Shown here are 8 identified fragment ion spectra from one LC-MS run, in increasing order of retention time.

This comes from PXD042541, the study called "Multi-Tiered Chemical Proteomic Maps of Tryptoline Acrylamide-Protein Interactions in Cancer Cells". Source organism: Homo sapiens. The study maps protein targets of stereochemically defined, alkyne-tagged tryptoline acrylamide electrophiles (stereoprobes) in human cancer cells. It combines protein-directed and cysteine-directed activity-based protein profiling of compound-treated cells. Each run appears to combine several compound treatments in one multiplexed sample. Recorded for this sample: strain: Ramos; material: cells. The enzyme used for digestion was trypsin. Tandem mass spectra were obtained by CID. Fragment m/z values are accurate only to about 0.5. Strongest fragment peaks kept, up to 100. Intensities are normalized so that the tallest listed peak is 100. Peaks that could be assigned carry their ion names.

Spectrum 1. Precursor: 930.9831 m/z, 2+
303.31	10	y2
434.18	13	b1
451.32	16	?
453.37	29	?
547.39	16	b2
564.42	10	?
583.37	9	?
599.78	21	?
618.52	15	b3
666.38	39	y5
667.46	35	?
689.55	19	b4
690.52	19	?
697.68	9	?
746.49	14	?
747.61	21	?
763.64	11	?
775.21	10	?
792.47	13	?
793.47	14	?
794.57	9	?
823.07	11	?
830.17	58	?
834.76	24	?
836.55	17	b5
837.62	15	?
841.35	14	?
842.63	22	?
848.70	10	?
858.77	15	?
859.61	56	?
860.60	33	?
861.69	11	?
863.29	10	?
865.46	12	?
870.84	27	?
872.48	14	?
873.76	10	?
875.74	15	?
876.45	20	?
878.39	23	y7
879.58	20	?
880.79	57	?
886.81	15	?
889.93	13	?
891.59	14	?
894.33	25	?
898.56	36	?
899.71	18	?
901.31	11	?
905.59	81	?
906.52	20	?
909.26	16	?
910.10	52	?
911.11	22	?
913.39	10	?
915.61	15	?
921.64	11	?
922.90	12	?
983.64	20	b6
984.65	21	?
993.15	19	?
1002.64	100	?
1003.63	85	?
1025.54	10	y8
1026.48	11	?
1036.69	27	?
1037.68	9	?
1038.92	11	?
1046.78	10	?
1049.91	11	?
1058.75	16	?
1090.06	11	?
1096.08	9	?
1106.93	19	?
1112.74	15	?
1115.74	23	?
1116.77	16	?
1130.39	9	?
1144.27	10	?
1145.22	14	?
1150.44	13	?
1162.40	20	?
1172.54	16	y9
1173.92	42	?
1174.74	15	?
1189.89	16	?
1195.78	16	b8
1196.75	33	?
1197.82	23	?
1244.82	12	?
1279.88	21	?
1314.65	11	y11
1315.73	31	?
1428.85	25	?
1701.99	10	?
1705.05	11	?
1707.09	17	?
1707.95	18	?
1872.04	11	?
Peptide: [TMTpro]-EIAAFFPDFSEQR
Reliability: 0.90
Mass error: +7.4 ppm | Backbone bonds with an ion: 8 of 12

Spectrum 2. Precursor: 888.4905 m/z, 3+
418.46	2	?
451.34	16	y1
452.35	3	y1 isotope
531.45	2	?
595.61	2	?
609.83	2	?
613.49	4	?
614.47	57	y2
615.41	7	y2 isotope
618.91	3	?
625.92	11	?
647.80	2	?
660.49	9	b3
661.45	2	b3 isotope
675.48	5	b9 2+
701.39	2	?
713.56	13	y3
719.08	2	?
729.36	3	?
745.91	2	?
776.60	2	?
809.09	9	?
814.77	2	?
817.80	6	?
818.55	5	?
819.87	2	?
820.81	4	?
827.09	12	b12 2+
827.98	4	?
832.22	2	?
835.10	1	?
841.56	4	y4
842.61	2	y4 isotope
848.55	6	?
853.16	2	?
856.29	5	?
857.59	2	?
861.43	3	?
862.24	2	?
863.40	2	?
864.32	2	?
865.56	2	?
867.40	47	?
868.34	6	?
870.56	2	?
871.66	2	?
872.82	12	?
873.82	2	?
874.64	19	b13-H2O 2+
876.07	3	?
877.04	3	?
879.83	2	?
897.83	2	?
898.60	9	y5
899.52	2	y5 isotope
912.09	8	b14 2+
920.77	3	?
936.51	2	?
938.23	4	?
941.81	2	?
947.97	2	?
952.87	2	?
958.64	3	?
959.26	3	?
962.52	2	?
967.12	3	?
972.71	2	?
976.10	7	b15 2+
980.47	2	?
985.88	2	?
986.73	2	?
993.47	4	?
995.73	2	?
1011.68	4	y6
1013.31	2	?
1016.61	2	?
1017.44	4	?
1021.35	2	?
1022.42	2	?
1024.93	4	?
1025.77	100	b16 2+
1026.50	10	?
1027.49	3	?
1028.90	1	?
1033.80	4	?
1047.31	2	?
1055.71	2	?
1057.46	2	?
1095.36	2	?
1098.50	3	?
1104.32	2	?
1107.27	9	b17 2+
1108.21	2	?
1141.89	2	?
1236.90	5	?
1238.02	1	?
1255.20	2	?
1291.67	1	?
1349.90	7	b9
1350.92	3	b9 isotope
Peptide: [TMTpro]-IIEPDNSYISDTLGQVYK[TMTpro]
Reliability: 0.99
Mass error: +5.5 ppm | Backbone bonds with an ion: 8 of 17

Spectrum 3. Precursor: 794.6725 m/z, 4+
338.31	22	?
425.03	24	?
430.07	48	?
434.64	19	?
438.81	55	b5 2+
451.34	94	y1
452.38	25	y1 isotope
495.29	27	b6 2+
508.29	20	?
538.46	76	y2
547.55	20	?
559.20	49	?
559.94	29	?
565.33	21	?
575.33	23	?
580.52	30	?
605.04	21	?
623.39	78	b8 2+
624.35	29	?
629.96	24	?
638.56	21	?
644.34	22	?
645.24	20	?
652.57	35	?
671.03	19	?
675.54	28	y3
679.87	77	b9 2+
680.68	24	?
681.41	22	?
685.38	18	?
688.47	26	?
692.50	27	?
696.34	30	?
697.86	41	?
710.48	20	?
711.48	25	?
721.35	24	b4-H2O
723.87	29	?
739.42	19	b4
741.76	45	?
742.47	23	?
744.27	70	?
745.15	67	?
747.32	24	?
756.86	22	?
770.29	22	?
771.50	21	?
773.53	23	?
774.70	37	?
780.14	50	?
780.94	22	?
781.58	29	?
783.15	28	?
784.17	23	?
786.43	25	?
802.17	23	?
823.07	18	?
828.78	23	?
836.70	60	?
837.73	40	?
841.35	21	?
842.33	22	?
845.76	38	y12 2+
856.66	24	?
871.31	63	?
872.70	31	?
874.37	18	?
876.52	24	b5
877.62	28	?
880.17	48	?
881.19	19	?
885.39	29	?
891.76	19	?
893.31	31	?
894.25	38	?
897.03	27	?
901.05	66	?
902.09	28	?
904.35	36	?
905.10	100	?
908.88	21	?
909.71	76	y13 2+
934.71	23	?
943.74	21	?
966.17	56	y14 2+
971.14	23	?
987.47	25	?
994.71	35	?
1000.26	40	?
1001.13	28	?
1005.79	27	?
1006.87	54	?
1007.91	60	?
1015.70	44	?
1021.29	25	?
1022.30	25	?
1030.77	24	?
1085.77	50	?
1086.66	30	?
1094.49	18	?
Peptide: [TMTpro]-EFASHLQQLQDALNELTEEHSK[TMTpro]
Reliability: 0.99
Mass error: +5.2 ppm | Backbone bonds with an ion: 9 of 21

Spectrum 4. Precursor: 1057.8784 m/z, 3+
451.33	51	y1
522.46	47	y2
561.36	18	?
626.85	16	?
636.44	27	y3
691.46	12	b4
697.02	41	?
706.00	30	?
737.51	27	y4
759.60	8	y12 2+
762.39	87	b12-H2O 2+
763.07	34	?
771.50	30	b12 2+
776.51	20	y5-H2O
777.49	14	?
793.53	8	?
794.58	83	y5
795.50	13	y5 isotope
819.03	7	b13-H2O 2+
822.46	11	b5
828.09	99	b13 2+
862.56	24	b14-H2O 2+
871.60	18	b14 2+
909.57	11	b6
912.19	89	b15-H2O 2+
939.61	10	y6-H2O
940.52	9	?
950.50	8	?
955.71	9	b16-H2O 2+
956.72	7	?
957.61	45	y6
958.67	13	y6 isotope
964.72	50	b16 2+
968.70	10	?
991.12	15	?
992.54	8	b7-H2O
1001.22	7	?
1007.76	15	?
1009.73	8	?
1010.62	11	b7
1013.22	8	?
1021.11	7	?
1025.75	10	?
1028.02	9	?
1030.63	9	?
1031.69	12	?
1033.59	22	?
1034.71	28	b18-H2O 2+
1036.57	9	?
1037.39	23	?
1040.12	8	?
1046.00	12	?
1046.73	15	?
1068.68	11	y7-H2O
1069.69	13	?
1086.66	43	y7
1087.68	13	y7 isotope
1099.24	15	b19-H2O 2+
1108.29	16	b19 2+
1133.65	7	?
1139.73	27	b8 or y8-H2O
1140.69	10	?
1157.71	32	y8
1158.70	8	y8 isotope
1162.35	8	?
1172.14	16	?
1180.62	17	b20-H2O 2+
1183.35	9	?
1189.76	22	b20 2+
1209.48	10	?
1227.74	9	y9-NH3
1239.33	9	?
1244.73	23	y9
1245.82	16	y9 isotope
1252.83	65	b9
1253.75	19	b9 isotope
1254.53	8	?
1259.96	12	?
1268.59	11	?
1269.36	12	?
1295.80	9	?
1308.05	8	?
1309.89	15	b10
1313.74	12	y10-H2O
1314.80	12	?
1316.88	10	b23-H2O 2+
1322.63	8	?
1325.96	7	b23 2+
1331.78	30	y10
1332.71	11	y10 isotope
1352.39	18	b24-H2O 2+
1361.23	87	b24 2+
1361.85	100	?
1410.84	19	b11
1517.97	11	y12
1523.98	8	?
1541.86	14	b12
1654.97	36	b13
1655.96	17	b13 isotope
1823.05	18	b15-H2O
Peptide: [TMTpro]-AVSEMSTEIGTMISVSSAEYGTNAK[TMTpro]
Reliability: 0.99
Mass error: +5.1 ppm | Backbone bonds with an ion: 20 of 24

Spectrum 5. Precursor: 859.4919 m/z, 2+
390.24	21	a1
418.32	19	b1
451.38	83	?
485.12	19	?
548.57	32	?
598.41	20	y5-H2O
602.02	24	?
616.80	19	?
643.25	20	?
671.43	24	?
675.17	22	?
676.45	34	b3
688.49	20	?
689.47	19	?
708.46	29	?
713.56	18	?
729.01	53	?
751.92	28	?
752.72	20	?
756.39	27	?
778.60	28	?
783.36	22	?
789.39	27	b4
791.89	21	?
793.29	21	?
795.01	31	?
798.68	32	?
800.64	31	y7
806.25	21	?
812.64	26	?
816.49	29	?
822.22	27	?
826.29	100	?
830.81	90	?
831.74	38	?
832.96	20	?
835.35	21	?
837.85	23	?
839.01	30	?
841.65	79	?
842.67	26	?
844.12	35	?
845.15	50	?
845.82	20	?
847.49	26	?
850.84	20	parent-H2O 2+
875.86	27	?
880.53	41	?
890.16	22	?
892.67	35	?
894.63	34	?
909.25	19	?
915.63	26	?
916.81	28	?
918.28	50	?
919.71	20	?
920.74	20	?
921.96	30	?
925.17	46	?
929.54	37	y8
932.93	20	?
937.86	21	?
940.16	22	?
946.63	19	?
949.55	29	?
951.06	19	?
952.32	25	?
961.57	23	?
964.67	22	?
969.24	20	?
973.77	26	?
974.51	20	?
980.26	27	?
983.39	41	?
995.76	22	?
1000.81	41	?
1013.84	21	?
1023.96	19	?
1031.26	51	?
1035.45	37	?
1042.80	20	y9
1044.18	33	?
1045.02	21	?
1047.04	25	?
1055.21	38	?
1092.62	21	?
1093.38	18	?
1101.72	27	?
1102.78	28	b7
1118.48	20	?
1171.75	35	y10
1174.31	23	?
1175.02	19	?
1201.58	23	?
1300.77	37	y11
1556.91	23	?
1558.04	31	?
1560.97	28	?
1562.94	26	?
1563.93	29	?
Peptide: [TMTpro]-IEELEALLQEAR
Reliability: 0.90
Mass error: +6.4 ppm | Backbone bonds with an ion: 6 of 11

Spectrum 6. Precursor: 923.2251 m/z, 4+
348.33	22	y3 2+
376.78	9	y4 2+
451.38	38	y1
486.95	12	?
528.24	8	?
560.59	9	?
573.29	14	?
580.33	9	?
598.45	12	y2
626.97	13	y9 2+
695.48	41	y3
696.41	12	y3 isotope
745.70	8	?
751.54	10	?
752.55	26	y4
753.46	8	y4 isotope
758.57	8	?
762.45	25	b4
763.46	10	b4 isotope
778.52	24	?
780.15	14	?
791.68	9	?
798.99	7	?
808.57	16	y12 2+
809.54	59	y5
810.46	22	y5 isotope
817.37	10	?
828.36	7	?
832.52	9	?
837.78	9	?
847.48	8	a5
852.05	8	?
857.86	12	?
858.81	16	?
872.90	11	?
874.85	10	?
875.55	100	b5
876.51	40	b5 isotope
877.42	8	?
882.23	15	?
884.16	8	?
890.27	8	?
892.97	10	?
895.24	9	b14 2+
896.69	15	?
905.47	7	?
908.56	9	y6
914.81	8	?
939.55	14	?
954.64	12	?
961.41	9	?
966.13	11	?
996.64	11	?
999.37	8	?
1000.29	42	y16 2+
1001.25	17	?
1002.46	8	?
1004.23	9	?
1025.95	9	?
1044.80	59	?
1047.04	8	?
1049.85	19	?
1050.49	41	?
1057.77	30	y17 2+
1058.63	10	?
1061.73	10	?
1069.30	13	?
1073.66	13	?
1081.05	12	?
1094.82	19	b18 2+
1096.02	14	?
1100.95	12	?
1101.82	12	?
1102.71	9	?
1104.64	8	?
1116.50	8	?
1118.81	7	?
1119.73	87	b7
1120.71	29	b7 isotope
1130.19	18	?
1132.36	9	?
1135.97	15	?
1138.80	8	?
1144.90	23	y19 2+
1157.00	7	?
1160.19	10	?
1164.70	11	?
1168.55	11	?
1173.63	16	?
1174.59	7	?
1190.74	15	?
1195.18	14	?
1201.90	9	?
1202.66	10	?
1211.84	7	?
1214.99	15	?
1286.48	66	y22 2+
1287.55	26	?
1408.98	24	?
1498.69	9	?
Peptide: [TMTpro]-WAAELPFPADSSDPASQLSYSQEVGGPFK[TMTpro]
Reliability: 0.99
Mass error: +4.5 ppm | Backbone bonds with an ion: 16 of 28

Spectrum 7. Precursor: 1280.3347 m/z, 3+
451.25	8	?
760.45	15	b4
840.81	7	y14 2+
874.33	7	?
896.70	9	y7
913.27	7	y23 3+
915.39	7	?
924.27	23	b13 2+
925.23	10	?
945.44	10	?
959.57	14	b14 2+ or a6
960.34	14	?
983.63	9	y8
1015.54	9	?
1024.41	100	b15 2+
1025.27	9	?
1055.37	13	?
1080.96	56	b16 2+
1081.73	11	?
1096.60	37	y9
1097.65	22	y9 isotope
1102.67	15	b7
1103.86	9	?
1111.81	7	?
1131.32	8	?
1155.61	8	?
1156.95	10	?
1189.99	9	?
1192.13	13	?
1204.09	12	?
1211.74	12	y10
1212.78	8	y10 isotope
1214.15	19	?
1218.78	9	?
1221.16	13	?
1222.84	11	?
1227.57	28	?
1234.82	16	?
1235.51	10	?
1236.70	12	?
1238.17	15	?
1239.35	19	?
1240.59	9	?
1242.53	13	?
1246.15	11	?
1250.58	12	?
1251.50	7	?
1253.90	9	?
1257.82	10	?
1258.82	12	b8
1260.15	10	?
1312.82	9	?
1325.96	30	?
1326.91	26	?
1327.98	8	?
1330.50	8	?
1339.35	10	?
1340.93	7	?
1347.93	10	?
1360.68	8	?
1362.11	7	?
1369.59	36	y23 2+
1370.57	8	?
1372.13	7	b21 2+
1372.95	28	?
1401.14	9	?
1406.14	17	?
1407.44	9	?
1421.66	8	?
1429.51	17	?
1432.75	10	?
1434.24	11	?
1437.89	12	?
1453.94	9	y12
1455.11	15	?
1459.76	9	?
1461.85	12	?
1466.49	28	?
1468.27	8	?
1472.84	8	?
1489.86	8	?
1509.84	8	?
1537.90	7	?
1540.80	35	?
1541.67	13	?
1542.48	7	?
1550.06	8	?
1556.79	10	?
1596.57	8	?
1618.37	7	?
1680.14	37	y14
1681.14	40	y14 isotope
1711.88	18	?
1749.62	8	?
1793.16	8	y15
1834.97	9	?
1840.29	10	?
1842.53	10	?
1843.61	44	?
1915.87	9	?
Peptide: [TMTpro]-ILNDVQDRFEVNVAELPEEIDISTYIEQSR
Reliability: 0.99
Mass error: +5.9 ppm | Backbone bonds with an ion: 11 of 29

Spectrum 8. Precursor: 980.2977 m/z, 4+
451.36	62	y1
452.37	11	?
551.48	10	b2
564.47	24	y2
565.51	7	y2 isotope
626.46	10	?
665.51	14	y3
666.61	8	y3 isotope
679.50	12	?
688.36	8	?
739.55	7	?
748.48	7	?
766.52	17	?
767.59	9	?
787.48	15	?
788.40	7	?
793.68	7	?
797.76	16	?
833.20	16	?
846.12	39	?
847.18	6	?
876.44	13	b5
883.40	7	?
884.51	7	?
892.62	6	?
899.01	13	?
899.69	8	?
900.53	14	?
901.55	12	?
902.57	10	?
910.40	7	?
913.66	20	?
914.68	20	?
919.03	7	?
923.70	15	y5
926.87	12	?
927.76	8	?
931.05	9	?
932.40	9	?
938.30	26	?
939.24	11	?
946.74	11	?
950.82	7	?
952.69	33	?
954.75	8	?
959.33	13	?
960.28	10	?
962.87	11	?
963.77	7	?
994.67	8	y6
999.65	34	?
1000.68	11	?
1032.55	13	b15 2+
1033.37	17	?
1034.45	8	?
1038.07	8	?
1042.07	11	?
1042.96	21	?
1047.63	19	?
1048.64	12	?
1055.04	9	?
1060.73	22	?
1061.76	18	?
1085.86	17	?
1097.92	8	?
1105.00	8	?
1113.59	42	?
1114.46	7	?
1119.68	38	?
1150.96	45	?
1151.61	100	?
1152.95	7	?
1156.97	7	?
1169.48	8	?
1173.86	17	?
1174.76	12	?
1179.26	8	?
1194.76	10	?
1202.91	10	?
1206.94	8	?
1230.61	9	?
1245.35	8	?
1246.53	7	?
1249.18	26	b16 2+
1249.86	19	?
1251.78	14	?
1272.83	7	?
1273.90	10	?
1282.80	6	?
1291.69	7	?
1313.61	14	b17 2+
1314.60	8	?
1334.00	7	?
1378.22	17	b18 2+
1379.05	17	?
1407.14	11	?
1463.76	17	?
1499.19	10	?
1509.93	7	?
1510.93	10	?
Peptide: [TMTpro]-FVPDLEDIVNFEELVK[TMTpro]EEGLAEETLK[TMTpro]
Reliability: 0.90
Mass error: +6.0 ppm | Backbone bonds with an ion: 11 of 25